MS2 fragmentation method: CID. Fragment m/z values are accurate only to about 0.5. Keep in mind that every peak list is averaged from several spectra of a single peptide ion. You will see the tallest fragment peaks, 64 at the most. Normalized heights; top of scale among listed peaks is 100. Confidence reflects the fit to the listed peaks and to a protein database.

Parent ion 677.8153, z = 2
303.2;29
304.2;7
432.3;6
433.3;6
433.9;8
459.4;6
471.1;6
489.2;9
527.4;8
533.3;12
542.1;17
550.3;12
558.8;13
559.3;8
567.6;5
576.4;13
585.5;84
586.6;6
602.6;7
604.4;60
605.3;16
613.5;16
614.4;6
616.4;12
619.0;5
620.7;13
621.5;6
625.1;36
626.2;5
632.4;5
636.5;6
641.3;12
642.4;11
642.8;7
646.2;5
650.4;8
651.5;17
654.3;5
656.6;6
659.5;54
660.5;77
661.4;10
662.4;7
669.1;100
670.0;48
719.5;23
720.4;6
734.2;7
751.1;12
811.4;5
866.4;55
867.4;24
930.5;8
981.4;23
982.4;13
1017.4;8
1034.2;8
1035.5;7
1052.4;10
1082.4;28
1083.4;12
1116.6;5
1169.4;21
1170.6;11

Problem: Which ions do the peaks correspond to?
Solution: 303.2 (y2) | 432.3 (y3) | 433.9 (y7^2) | 471.1 (b5-H2O) | 489.2 (b5) | 533.3 (y4) | 542.1 (y9^2) | 576.4 (y10-H2O^2) | 585.5 (y10^2) | 604.4 (y5) | 605.3 (y5 M+1) | 620.7 (y11^2) | 669.1 (prec-H2O^2) | 719.5 (y6) | 720.4 (y6 M+1) | 734.2 (b7-NH3) | 751.1 (b7) | 866.4 (y7) | 867.4 (y7 M+1) | 981.4 (y8) | 982.4 (y8 M+1) | 1035.5 (b10-NH3) | 1052.4 (b10) | 1082.4 (y9) | 1083.4 (y9 M+1) | 1169.4 (y10) | 1170.6 (y10 M+1)

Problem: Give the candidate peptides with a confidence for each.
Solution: NASTDFDATEKR
Conf.: near certain, 99%
Runners-up: none in contention

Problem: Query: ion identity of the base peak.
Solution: The peak at m/z 669.1 comes from prec-H2O^2, that is, the whole peptide after loss of water.